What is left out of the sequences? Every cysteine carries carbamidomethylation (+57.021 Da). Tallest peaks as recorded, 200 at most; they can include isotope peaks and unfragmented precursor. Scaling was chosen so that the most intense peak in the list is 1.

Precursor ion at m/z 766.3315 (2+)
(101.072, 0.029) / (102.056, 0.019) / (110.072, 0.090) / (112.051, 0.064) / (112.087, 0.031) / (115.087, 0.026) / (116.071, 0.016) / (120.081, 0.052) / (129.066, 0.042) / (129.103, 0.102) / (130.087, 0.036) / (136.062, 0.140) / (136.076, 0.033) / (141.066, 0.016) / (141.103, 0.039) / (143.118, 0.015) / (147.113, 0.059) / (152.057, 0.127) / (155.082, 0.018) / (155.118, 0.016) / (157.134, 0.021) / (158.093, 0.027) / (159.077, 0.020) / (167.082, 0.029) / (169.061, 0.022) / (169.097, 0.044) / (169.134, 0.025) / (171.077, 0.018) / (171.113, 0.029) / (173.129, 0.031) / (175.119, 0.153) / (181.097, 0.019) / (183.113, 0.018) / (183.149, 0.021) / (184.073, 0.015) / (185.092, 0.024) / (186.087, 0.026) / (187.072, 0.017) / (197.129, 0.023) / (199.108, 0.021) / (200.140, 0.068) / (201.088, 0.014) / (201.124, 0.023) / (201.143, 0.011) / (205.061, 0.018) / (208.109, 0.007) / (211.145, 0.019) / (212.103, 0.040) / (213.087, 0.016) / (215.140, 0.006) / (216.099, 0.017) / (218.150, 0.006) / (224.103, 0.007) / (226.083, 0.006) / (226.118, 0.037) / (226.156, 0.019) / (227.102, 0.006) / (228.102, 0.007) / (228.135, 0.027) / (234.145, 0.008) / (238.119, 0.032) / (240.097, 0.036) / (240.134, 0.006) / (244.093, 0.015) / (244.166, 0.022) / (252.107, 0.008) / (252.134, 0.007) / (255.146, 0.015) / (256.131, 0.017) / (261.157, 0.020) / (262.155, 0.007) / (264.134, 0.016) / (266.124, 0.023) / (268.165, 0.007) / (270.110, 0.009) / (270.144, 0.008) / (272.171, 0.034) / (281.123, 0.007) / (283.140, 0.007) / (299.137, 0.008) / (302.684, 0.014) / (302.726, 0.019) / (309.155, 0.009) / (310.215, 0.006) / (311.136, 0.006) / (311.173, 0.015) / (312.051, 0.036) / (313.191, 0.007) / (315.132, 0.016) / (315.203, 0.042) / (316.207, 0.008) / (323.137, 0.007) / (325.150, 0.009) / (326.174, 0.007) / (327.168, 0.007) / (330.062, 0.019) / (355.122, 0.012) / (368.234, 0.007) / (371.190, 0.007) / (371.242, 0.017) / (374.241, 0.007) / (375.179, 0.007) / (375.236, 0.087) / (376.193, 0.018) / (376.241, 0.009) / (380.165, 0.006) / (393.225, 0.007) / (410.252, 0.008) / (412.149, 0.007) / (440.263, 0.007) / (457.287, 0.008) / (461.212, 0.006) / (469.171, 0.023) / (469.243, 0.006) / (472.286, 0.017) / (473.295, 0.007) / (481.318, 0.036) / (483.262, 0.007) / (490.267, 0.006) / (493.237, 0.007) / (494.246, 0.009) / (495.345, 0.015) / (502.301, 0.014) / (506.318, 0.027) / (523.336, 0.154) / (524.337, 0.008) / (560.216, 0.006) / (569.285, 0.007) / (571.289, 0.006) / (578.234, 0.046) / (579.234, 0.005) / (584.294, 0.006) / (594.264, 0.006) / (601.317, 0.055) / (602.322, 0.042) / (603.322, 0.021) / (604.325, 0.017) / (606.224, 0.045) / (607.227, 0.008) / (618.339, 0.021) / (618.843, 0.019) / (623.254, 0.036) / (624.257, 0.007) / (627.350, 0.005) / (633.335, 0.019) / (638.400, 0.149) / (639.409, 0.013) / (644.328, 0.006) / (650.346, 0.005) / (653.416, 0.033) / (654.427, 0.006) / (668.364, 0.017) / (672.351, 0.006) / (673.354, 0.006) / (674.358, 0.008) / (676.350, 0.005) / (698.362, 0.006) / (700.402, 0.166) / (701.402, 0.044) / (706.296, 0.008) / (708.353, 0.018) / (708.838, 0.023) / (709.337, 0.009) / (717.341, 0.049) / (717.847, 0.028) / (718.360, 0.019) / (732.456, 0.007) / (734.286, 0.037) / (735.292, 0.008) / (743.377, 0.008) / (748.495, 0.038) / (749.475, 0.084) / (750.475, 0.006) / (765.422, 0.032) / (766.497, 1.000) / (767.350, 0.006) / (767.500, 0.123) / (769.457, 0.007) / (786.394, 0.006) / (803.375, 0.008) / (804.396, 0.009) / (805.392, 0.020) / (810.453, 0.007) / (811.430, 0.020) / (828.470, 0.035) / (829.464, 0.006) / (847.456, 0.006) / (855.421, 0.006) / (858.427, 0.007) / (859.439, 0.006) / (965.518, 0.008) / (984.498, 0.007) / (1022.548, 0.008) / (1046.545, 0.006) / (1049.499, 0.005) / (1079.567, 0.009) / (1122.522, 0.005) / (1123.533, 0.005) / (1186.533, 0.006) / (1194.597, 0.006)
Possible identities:
1. [Acetyl]-S[Phospho]QDGGHQPLDSLR - 99%
PTMs: acetylation on the N-terminus and phosphorylation on S1; Chemical formula: C59H95N20O26P; Calculated mass: 1530.6464 Da; Cleavages seen: 9 of 12; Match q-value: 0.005; Precursor neutral mass: 1530.648 Da
Peak labels: 700.402 [y6] | 175.119 [y1] | 110.072 [imm. H] | 375.236 [y3] | 717.341 [precursor-H3PO4(2+)] | 606.224 [b6-H3PO4] | 701.402 [y6 13C] | 734.286 [b7-H3PO4] | 240.097 [b2-H3PO4] | 828.470 [y7] | 112.087 [imm. R-NH3] | 101.072 [imm. Q] | 717.847 [precursor-H3PO4(2+) 13C] | 158.093 [y1-NH3] | 469.171 [b5-H3PO4] | 811.430 [y7-NH3] | 355.122 [b3-H3PO4] | 1079.567 [y10] | 376.241 [y3 13C] | 252.107 [int(GGH)] | 1022.548 [y9] | 607.227 [b6-H3PO4 13C] | 735.292 [b7-H3PO4 13C] | 965.518 [y8] | 412.149 [b4-H3PO4] | 483.262 [y8(2+)] | 810.453 [y7-H2O] | 380.165 [int(GGHQ)] | 1194.597 [y11] | 490.267 [y4]

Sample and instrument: The sample was prepared from Neurospora crassa. Experimental condition: strain: FGSC 2489; genotype: wild type; medium: Vogel's salts, pre-grown on 2% sucrose; treatment: D-xylose; dose: 2 mM; time: 2 minute; extract: IMAC phosphopeptide enrichment. The proteins were cleaved with trypsin. Which instrument? Q Exactive.